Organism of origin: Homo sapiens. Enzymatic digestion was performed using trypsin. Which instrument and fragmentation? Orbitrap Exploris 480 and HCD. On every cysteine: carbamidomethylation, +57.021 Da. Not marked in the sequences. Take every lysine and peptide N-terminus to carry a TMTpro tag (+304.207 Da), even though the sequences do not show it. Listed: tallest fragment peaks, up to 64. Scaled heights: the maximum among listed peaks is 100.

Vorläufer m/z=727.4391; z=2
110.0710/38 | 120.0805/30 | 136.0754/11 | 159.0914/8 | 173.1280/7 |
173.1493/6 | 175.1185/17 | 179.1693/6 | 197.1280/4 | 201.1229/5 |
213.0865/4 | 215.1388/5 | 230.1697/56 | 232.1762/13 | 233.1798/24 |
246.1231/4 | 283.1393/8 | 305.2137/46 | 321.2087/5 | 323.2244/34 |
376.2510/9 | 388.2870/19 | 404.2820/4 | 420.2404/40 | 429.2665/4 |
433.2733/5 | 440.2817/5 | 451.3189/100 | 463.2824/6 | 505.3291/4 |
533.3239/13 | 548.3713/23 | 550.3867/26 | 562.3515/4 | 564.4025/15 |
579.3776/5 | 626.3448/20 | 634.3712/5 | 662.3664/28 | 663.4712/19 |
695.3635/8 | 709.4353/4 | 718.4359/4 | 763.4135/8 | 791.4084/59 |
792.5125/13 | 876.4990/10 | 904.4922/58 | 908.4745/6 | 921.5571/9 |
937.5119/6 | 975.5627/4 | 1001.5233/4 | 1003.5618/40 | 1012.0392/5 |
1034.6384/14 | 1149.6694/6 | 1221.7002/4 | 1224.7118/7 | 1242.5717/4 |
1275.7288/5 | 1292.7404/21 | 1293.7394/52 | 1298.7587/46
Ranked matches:
- DLEELVK, 0.80
- DIEEIVK, 0.10
- DLEEIVK, 0.10
The sequence fits with Ile and with Leu.
Assignments (best match):
110.0710/38 [unknown] | 120.0805/30 [unknown] | 136.0754/11 [unknown] | 159.0914/8 [unknown] | 173.1280/7 [unknown] |
173.1493/6 [unknown] | 175.1185/17 [unknown] | 179.1693/6 [unknown] | 197.1280/4 [unknown] | 201.1229/5 [unknown] |
213.0865/4 [unknown] | 215.1388/5 [unknown] | 230.1697/56 [unknown] | 232.1762/13 [unknown] | 233.1798/24 [unknown] |
246.1231/4 [unknown] | 283.1393/8 [unknown] | 305.2137/46 [whole tag] | 321.2087/5 [unknown] | 323.2244/34 [unknown] |
376.2510/9 [unknown] | 388.2870/19 [unknown] | 404.2820/4 [unknown] | 420.2404/40 [b1] | 429.2665/4 [unknown] |
433.2733/5 [unknown] | 440.2817/5 [unknown] | 451.3189/100 [y1] | 463.2824/6 [unknown] | 505.3291/4 [a2] |
533.3239/13 [b2] | 548.3713/23 [unknown] | 550.3867/26 [y2] | 562.3515/4 [unknown] | 564.4025/15 [unknown] |
579.3776/5 [unknown] | 626.3448/20 [unknown] | 634.3712/5 [a3] | 662.3664/28 [b3] | 663.4712/19 [y3] |
695.3635/8 [unknown] | 709.4353/4 [unknown] | 718.4359/4 [p-H2O^2+] | 763.4135/8 [a4] | 791.4084/59 [b4] |
792.5125/13 [y4] | 876.4990/10 [a5] | 904.4922/58 [b5] | 908.4745/6 [unknown] | 921.5571/9 [y5] |
937.5119/6 [unknown] | 975.5627/4 [a6] | 1001.5233/4 [unknown] | 1003.5618/40 [b6] | 1012.0392/5 [unknown] |
1034.6384/14 [y6] | 1149.6694/6 [unknown] | 1221.7002/4 [unknown] | 1224.7118/7 [unknown] | 1242.5717/4 [unknown] |
1275.7288/5 [unknown] | 1292.7404/21 [unknown] | 1293.7394/52 [unknown] | 1298.7587/46 [unknown]